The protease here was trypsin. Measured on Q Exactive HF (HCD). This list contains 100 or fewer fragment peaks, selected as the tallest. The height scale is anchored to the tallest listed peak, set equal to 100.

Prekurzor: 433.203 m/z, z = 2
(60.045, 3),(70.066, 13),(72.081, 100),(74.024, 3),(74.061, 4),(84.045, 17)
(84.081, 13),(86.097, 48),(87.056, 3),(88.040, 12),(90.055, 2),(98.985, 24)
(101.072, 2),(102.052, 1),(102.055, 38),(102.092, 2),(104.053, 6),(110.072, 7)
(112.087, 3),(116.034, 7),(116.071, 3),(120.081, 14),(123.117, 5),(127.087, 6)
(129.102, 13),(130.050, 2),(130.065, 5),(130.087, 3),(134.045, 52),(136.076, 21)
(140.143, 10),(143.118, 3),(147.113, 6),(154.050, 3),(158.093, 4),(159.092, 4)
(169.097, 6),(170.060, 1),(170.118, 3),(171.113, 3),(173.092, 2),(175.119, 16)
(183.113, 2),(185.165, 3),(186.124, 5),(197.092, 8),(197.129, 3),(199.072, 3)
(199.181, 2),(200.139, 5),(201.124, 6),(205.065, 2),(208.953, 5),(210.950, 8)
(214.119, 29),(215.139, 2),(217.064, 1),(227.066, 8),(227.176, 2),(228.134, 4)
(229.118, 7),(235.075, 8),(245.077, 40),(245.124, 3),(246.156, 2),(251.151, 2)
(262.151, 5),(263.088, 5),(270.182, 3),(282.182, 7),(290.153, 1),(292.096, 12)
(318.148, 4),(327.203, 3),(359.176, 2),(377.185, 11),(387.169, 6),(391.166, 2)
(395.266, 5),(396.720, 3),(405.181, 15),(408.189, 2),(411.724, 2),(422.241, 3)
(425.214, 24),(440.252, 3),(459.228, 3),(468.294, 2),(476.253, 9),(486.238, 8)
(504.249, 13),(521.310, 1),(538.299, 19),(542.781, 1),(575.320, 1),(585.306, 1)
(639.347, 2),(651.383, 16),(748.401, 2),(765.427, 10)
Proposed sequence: SM(ox)GLVVED (confident, 99%)
Modifications: oxidation on M2; Formula: C35H60N8O15S; Calculated monoisotopic mass: 864.3899 Da; Matched intensity: 49%; Bonds covered: 6 of 7
Labelled peaks: 60.045 a1 | 72.081 Imm-V | 84.045 Imm-E-H2O | 86.097 Imm-L/I | 88.040 Imm-D | 102.055 Imm-E | 104.053 Imm-M | 116.034 y1-H2O | 134.045 y1 | 217.064 b2-H2O | 235.075 b2 | 245.077 y2-H2O | 263.088 y2 | 270.182 internal GLV | 292.096 b3 | 318.148 internal M(ox)GL | 377.185 a4 | 387.169 b4-H2O | 405.181 b4 | 440.252 b5-CH4SO | 476.253 a5 | 486.238 b5-H2O | 504.249 b5 | 585.306 b6-H2O